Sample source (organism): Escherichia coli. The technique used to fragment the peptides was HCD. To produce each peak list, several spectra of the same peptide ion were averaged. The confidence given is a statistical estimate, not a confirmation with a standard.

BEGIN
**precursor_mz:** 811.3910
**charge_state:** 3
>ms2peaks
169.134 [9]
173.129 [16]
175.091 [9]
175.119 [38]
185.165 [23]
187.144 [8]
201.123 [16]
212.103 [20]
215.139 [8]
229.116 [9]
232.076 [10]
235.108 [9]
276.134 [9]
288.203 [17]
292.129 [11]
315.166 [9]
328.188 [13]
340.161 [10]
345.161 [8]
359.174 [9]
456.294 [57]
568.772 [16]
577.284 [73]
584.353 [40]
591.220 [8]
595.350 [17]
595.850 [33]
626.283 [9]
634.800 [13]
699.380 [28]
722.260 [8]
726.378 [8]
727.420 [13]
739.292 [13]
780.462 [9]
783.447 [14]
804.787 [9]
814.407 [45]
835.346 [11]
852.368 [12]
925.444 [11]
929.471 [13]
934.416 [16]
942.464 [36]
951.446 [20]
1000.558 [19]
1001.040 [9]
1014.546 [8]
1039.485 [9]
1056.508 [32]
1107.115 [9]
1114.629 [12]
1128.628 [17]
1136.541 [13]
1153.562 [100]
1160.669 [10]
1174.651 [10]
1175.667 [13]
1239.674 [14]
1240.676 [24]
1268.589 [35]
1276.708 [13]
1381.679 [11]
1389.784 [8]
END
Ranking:
1. AMYQN[+0.9840]MLVVIDPNQDDQPALR: near certain
Mods: deamidation on N5; Calculated monoisotopic mass: 2431.1512 Da; Intensity explained: 62%; Organism: Escherichia coli; Residues whose order the peaks leave open: A1-V9, P18-A19
Assignments: a2 at 175.091 | y1 at 175.119 | internal ID-CO at 201.123 | internal PN at 212.103 | internal ID at 229.116 | y2 at 288.203 | internal YQ at 292.129 | internal VID at 328.188 | internal PNQ at 340.161 | y4 at 456.294 | y10-NH3^2+ at 568.772 | y10^2+ at 577.284 | y5 at 584.353 | b5-H2O at 591.220 | y11-NH3^2+ at 626.283 | y11^2+ at 634.800 | y6 at 699.380 | b6-H2O at 722.260 | y7 at 814.407 | b7-H2O at 835.346 | y8-NH3 at 925.444 | b8-H2O at 934.416 | y8 at 942.464 | y9-NH3 at 1039.485 | y9 at 1056.508 | y10-NH3 at 1136.541 | y10 at 1153.562 | y11 at 1268.589 | y12 at 1381.679